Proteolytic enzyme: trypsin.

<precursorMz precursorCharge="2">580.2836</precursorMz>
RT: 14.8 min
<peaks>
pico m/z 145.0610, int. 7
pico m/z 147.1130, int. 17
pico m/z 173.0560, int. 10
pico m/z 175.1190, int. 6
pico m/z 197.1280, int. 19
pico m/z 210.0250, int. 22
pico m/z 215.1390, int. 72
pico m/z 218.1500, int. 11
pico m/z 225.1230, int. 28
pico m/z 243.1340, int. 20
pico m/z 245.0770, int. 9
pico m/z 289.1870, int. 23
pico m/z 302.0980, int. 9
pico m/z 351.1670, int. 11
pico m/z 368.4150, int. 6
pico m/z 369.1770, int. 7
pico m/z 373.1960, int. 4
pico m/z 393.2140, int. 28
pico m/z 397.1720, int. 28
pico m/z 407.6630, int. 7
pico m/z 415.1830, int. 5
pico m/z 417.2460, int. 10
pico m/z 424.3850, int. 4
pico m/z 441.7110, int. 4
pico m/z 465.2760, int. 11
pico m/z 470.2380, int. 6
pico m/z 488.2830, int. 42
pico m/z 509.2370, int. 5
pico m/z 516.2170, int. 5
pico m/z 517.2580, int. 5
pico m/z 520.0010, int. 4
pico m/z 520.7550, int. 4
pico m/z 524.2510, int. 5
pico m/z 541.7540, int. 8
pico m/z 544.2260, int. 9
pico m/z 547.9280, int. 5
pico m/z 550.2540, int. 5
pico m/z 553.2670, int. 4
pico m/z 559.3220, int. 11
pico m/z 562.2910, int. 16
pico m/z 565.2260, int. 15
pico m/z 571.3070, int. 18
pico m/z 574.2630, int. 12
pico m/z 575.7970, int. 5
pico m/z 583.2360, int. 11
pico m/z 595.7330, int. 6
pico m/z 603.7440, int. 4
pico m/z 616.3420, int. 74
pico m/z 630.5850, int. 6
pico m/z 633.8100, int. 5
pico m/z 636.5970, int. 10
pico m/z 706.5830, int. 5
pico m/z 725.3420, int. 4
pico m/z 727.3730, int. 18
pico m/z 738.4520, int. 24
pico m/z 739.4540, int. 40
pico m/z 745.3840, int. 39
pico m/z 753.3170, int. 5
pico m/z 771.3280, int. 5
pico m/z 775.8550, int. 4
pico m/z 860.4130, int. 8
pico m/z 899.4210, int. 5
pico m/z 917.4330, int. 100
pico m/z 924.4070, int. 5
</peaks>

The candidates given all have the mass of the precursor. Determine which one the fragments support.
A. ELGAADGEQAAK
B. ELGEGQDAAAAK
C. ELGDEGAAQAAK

Best fit: C
Matching the b and y ions to the spectrum gives 7 for A, 6 for B and 14 for C.

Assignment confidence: high
Identified fragments: 145.0610 [internal GD-CO], 147.1130 [y1], 173.0560 [internal GD], 215.1390 [a2], 218.1500 [y2], 225.1230 [b2-H2O], 243.1340 [b2], 245.0770 [internal DE], 289.1870 [y3], 302.0980 [internal GDE], 373.1960 [y8++], 397.1720 [b4-H2O], 415.1830 [b4], 417.2460 [y4], 488.2830 [y5], 544.2260 [b5], 559.3220 [y6], 583.2360 [b6-H2O], 616.3420 [y7], 727.3730 [y8-H2O], 745.3840 [y8], 860.4130 [y9], 899.4210 [y10-H2O], 917.4330 [y10], 924.4070 [b10-H2O]